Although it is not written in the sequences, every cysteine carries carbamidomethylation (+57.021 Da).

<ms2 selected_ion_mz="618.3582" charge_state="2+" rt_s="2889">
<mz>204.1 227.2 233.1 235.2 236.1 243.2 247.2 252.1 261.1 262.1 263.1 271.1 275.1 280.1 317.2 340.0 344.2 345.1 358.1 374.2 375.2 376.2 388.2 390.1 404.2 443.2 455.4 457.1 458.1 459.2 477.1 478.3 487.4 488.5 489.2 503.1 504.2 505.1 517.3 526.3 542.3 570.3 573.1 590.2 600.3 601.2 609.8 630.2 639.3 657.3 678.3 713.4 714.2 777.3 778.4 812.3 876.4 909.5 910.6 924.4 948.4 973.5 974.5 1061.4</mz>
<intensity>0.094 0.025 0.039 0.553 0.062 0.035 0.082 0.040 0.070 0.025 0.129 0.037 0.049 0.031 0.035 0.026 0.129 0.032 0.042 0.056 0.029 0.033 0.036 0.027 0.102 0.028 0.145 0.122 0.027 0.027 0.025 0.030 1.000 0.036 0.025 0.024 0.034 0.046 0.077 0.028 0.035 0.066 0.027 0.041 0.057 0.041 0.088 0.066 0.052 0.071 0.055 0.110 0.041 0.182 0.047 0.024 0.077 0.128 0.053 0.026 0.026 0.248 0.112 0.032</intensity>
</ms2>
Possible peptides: {"YVPVM(ox)LLSIGK": "50%", "YVPVM(ox)LISIGK": "50%"}
Observed mass: 1234.702 Da
Fragment annotation (top candidate): y9^2 at 487.4, a2 at 235.2, y9 at 973.5, y7 at 777.3, b2 at 263.1, y9 13C at 974.5, y4 at 404.2, y2 at 204.1, y5 at 517.3, y8 at 876.4, y7 13C at 778.4, y3 at 317.2, b4 at 459.2

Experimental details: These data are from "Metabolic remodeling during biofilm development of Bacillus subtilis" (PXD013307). The biological source of the sample is Bacillus subtilis subsp. subtilis NCIB 3610 = ATCC 6051 = DSM 10. Conditions of this sample: strain: NCIB 3610; material: pellicle biofilm cells; time: 32 h. Peptides were generated by digestion with trypsin. The peptide ions were fragmented by HCD. Fragment masses are of low resolution, good to about 0.5 m/z.